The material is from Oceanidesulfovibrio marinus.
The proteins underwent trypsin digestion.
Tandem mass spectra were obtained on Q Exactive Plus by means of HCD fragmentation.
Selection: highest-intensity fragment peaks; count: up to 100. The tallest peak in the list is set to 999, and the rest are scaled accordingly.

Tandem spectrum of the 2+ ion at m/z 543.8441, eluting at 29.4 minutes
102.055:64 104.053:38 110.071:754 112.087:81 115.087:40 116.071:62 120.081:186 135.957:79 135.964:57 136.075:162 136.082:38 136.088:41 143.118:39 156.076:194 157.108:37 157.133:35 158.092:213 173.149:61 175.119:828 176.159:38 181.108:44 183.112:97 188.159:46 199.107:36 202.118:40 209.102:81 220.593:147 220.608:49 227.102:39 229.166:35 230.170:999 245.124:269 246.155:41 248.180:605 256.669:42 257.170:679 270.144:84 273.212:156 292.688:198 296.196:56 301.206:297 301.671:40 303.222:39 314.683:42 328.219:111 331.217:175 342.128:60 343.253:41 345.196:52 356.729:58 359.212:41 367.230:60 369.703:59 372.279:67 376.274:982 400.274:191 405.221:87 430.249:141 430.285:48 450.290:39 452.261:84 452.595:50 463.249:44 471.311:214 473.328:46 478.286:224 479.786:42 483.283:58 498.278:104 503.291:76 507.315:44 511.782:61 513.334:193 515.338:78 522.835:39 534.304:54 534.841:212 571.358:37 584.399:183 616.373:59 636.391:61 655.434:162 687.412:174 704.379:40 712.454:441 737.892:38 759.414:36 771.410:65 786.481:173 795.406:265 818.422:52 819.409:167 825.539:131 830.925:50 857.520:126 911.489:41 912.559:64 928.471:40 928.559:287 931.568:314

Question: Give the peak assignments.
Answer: 230.170 is cleaved tag | 175.119 is y_1 | 712.454 is b_6 | 301.206 is b_1 | 245.124 is y_2-NH3 | 471.311 is b_3 | 158.092 is y_1-NH3 | 534.841 is p-H2O²⁺ | 400.274 is b_2 | 584.399 is b_4 | 687.412 is y_7 | 786.481 is y_8 | 655.434 is b_5 | 273.212 is a_1 | 825.539 is b_7 | 112.087 is immonium R-NH3 | 503.291 is y_5 | 372.279 is a_2 | 616.373 is y_6 | 157.108 is y_1-H2O

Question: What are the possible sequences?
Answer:
- (+229.16)-AVAIAGISR [0.99]

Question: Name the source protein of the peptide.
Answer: Response regulator (DQK91_00740, A0A6P1ZPL4), residues 196 to 204.

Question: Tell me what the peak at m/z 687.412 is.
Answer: Ion: y_7. m/z: 687.412. Corresponds to the last 7 residues (AIAGISR), charge 1+.

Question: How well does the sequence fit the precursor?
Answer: Taking 543.8453 as the calculated m/z, the error equals -2.1 ppm.